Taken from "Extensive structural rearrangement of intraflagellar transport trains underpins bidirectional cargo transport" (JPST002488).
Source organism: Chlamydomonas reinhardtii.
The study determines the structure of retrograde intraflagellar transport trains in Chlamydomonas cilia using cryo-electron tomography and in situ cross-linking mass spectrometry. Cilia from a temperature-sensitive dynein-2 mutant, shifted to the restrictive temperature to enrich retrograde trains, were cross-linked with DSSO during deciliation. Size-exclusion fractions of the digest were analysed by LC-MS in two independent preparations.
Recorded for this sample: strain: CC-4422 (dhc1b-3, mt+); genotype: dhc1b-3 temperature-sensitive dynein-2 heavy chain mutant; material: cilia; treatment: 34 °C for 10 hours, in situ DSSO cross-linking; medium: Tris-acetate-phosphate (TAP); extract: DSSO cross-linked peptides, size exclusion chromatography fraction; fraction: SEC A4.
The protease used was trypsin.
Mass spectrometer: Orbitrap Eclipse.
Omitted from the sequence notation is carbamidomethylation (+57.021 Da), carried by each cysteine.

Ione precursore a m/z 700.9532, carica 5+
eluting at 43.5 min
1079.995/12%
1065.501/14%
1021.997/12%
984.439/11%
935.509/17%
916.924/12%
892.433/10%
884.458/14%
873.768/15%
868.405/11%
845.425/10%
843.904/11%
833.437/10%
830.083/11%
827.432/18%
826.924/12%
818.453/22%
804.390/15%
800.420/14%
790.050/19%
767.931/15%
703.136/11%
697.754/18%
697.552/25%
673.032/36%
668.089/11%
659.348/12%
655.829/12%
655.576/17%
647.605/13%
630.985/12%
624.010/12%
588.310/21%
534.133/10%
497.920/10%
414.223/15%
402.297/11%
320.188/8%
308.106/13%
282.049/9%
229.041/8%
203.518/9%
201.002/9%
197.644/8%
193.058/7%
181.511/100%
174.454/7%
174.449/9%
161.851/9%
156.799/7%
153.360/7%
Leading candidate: FCVHAHPTLSEVLDELFKGAHVEGPAAAGNGAAK
How sure: good
Next best: nothing close
Modified residues: only the fixed ones; Elemental formula: C155H238N44O47S; Mass error: -0.3 ppm; Explained intensity: 24%; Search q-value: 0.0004; Taxon: Chlamydomonas reinhardtii
Assignments: 588.31 is y(7) | 659.35 is y(8) | 827.43 is y(10) | 414.22 is y(10)(2+) | 884.46 is y(11) | 826.92 is y(18)(2+) | 308.11 is b(2) | 497.92 is b(13)(3+) | 868.41 is b(15)(2+) | 830.08 is b(22)(3+) | 697.55 is parent-NH3(5+) | 697.75 is parent-NH3(5+)+i